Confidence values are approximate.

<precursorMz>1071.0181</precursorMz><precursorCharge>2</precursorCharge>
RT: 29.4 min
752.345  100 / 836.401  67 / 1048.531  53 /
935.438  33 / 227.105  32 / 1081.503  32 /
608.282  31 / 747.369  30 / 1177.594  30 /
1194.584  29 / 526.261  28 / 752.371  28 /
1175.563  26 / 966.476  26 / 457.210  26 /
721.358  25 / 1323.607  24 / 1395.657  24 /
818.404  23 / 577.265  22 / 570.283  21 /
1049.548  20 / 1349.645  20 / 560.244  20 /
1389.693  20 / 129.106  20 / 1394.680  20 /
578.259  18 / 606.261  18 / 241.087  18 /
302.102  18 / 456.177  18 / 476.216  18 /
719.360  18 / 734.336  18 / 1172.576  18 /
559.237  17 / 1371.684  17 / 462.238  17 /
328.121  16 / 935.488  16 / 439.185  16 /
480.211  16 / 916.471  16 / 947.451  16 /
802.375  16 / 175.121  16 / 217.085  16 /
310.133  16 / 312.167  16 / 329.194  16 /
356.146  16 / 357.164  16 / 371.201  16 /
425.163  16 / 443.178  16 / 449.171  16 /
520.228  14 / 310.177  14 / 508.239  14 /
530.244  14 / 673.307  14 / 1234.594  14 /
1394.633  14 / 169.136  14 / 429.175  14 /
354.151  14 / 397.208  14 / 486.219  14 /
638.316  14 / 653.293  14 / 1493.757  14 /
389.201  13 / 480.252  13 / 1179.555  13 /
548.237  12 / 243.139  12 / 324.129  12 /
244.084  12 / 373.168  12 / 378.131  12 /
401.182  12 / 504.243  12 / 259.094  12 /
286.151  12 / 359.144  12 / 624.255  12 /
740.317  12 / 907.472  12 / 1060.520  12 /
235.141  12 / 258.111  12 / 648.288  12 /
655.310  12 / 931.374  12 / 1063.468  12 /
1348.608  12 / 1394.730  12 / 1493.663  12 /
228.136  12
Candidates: {"KAFDDAVAELDTLPEESYK": 0.99}
Monoisotopic mass: 2140.0212 Da
Error: +0.2 ppm
Measured neutral mass: 2140.022 Da
Residues whose order the peaks leave open: K1-D4, T12-L13, P14-E15, Y18-K19
Ions assigned:
310.177 → y(2)
329.194 → b(3)-18
356.146 → int. PEE
378.131 → int. FDD
397.208 → y(3)
443.178 → int. PEES
462.238 → b(4)
508.239 → y(4)-18
526.261 → y(4)
560.244 → b(5)-17
577.265 → b(5)
648.288 → b(6)
734.336 → y(6)-18
747.369 → b(7)
752.345 → y(6)
818.404 → b(8)
947.451 → b(9)
966.476 → y(8)
1060.520 → b(10)
1081.503 → y(9)
1175.563 → b(11)
1194.584 → y(10)
1323.607 → y(11)
1371.684 → b(13)-18
1389.693 → b(13)
1394.680 → y(12)
1493.757 → y(13)

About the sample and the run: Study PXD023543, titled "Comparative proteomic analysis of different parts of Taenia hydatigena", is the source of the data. Organism of origin: Taenia hydatigena. Cyst parts ground in liquid nitrogen with protease inhibitors, centrifuged, filtered; SDS-PAGE, gel bands in-gel digested; nanoLC-MS/MS on LTQ Orbitrap Velos, DDA top 8, HCD; Mascot search against Taenia solium database, iBAQ label-free quantification. The protease here was trypsin.